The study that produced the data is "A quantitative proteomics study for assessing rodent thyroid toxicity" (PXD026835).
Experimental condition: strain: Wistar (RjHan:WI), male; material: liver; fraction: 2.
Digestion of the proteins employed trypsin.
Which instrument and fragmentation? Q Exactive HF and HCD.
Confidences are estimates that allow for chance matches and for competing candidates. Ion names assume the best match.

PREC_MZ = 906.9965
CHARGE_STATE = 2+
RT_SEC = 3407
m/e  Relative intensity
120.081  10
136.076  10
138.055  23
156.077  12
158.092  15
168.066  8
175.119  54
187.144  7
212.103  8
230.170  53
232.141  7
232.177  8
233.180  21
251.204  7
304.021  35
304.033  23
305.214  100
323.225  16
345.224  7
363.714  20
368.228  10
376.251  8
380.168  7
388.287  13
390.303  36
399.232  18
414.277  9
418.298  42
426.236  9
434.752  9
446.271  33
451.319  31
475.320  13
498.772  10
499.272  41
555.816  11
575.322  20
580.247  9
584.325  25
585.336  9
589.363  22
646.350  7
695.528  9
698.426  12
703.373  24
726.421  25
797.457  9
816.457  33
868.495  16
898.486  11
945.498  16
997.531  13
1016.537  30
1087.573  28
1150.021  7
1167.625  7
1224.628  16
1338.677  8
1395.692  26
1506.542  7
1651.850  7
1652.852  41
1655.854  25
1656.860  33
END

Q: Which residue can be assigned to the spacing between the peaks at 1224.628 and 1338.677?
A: A residue mass of 114.043, that of asparagine (N), matches the observed gap of 114.049.

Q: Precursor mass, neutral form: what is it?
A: 1811.978 Da, obtained as 2 × (m/z − 1.00728).

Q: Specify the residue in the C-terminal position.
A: Arginine, i.e. R.

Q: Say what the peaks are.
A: {"158.092": "y1-NH3", "175.119": "y1", "232.141": "y2", "305.214": "cleaved tag", "345.224": "y3", "380.168": "int(GNHA)", "390.303": "a1", "418.298": "b1", "446.271": "y4", "475.320": "b2", "499.272": "b7^2", "555.816": "b8^2", "584.325": "b9^2", "589.363": "b3", "646.350": "y6", "698.426": "a4", "703.373": "y7", "726.421": "b4", "797.457": "b5", "816.457": "y8", "868.495": "b6", "898.486": "precursor-NH3^2", "945.498": "y9", "997.531": "b7", "1016.537": "y10", "1087.573": "y11", "1224.628": "y12", "1338.677": "y13", "1395.692": "y14"}

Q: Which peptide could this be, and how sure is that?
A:
  [TMTpro]-IGNHAAEIGAETIGR: 99%

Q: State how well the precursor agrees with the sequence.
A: The error is -1.7 ppm, given a calculated m/z of 906.9980.

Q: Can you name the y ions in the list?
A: y1, y2, y3, y4, y6, y7, y8, y9, y10, y11, y12, y13 and y14.